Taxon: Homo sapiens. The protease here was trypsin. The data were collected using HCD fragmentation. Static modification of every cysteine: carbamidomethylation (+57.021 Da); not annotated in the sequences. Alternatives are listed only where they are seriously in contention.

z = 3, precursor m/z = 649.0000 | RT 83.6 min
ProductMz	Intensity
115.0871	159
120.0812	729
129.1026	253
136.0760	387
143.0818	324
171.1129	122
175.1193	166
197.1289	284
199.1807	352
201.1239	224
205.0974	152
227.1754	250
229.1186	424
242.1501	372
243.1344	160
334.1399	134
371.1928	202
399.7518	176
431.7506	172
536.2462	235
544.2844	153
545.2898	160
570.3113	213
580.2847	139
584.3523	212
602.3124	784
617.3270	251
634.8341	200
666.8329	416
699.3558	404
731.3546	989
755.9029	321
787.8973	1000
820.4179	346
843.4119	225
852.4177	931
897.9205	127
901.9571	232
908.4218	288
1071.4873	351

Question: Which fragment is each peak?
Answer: 787.8973 [y13++], 731.3546 [y12++], 852.4177 [y14++], 602.3124 [y10++], 229.1186 [internal-VE], 666.8329 [y11++], 699.3558 [y12-CH4SO++], 242.1501 [b3], 820.4179 [y14-CH4SO++], 143.0818 [b2], 755.9029 [y13-CH4SO++], 901.9571 [y15++], 843.4119 [y14-H2O++], 201.1239 [internal-LS], 570.3113 [y10-CH4SO++], 371.1928 [b4], 634.8341 [y11-CH4SO++], 399.7518 [y7-CH4SO++], 431.7506 [y7++], 175.1193 [y1], 243.1344 [internal-EL], 115.0871 [a2], 171.1129 [internal-AV]

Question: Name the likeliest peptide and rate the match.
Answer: AAVELEEPEDARIM[+15.9949]LSR (high)

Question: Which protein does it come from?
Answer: Pre-mRNA-processing factor 6 (PRPF6, O94906), residues 409 to 425.

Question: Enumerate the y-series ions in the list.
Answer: y1, y7, y10, y11, y12, y13, y14 and y15.

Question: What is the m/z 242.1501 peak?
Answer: For m/z 242.1501, the assignment is b3: the first 3 residues (AAV), charge 1+.